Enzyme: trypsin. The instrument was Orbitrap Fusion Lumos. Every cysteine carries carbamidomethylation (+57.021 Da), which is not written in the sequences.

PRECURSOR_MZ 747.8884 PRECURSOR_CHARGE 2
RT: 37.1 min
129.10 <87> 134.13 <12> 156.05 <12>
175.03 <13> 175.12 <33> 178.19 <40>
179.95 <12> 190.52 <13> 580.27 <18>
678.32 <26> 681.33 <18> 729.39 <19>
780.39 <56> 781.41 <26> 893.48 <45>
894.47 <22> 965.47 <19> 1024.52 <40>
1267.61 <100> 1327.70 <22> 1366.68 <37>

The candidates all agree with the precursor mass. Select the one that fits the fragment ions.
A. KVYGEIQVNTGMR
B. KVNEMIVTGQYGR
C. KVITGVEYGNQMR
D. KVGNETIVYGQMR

Best fit: B
Matched ions (b and y): 3 for A, 7 for B, 3 for C and 3 for D.

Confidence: confident
Assignments:
ion	m/z
y1	175.12
y6	681.33
y7	780.39
y8	893.48
y9	1024.52
y11	1267.61
y12	1366.68